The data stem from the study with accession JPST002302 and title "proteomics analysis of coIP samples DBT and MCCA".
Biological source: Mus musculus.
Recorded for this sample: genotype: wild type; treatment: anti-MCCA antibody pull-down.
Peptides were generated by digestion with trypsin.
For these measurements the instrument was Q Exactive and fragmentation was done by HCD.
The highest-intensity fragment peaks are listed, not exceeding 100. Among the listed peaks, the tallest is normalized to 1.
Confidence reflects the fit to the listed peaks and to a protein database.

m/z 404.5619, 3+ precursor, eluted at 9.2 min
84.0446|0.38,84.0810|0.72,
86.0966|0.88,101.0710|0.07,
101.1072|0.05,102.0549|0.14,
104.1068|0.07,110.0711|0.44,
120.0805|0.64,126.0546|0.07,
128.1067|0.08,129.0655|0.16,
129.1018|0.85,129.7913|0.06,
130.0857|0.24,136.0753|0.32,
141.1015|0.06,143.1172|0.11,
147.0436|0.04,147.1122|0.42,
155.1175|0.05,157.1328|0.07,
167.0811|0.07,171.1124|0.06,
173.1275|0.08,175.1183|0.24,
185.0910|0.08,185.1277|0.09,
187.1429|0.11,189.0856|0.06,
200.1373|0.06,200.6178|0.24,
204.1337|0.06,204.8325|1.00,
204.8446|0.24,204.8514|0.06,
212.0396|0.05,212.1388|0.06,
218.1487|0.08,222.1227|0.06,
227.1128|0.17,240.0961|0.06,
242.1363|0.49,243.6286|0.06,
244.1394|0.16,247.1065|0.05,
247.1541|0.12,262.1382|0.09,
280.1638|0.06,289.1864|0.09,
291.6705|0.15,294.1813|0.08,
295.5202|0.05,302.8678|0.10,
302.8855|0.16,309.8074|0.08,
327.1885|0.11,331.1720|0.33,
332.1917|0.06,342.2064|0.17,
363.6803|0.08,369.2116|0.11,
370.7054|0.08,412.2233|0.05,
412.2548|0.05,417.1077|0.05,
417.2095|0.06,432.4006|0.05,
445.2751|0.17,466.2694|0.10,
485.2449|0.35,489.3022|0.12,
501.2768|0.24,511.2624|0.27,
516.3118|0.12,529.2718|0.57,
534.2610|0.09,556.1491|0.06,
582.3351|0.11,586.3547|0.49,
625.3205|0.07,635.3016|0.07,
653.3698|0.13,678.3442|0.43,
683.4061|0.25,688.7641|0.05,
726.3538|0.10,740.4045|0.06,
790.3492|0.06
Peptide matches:
1) SRSPTPPSIAAK (confident, 99%)
Molecular formula: C52H90N16O17; Monoisotopic mass: 1210.6670 Da; Mass error: -2.6 ppm; Share of listed intensity explained: 40%; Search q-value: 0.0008; Protein's organism: Mus musculus; Measured neutral mass: 1210.664 Da; Stretches of unproven order: S1-R2, P4-T5, S8-I9
Matched peaks:
ion	m/z
y1	147.1122
y2	218.1487
y3	289.1864
y5	489.3022
y6	586.3547
y7	683.4061
y7²⁺	342.2064
b2	244.1394
b3	331.1720
b5	529.2718
y1-H2O	129.1018
y1-NH3	130.0857
y2-H2O	200.1373
b2-NH3	227.1128
b5-H2O	511.2624
a5	501.2768
PSIA internal	369.2116
imm(K-NH3)	84.0810
imm(L/I)	86.0966
imm(K)	101.1072